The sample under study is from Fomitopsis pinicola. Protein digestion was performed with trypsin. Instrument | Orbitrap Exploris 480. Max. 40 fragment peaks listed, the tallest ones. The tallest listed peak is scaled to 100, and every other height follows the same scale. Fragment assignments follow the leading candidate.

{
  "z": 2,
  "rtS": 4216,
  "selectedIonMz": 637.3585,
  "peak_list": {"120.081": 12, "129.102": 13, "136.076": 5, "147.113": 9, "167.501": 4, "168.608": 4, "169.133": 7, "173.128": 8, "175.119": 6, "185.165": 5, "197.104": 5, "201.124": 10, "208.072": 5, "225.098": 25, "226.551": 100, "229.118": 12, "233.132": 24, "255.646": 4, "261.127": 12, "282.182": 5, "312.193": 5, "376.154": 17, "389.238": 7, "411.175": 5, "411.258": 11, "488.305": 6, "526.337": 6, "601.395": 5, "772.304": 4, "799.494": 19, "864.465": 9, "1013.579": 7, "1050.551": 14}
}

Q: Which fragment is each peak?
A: 147.113 is y1, 389.238 is y3, 488.305 is y4, 601.395 is y5, 799.494 is y7, 1013.579 is y9, 261.127 is b2, 376.154 is b3, 129.102 is y1-18, 233.132 is a2, 312.193 is internal PTL, 411.258 is internal VPTL

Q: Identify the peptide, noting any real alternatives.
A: M[Oxidation]LDVPTLVIEK
Conf.: 0.99
Next best: nothing close

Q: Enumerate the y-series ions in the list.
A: y1, y3, y4, y5, y7 and y9.

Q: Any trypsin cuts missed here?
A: Zero missed sites.

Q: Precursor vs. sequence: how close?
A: m/z (calc) = 637.3572; error = +2.0 ppm.

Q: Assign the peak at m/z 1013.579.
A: It is y9 at m/z 1013.579: the last 9 residues (DVPTLVIEK), charge 1+.